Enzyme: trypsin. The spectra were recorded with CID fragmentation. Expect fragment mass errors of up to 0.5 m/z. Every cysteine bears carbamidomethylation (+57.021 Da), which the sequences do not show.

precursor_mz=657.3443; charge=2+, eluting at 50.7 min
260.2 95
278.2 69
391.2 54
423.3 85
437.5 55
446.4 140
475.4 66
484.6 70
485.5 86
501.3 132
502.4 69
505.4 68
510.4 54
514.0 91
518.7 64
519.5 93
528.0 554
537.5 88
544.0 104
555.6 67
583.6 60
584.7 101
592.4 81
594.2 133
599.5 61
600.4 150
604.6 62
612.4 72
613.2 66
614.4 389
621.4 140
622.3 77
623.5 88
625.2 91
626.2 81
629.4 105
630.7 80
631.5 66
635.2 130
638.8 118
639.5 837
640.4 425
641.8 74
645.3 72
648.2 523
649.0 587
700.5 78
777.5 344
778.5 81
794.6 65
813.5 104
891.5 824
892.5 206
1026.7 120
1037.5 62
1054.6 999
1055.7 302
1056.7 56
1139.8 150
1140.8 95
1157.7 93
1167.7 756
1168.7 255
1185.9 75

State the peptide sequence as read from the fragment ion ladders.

The precursor, m/z 657.3443 with charge state 2+, has neutral mass 1312.674 Da.

y series (read from the C-terminus; start 19.018, water plus a proton):
y2 260.2: +241.2 = maybe K/Q + L/I; order not shown
y3 423.3: +163.1 = Y
y4 537.5: +114.2 = N
y5 700.5: +163.0 = Y
y6 813.5: +113.0 = L/I
y(n) 1157.7: +344.2 = residues left unassigned
Beyond the last y ion, up to the whole peptide (MH+): 156.0 = R

The b-ion series, read from the N-terminus, with a start of 1.007 (one proton):
b(n) 501.3: +500.3 = residues left unassigned
b(n) 614.4: +113.1 = L/I
b(n) 777.5: +163.1 = Y
b(n) 891.5: +114.0 = N
b(n) 1054.6: +163.1 = Y
b(n) 1167.7: +113.1 = L/I
Remainder from the last b ion to MH+ minus water: 128.0 = K/Q

From these steps alone: R<344.2>LYNYL(K/Q). L = Leu or Ile.

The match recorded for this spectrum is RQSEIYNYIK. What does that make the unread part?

344.2 Da is QSE, whose residues add up to 344.133.
The whole peptide comes to 1312.678 Da, against 1312.674 measured.

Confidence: 99%
Peak annotations: 260.2 [y2] | 423.3 [y3] | 446.4 [b7 2+] | 501.3 [b4] | 528.0 [b8 2+] | 537.5 [y4] | 614.4 [b5] | 648.2 [prec-H2O 2+] | 700.5 [y5] | 777.5 [b6] | 778.5 [b6 13C] | 813.5 [y6] | 891.5 [b7] | 892.5 [b7 13C] | 1037.5 [b8-NH3] | 1054.6 [b8] | 1055.7 [b8 13C] | 1157.7 [y9] | 1167.7 [b9] | 1168.7 [b9 13C]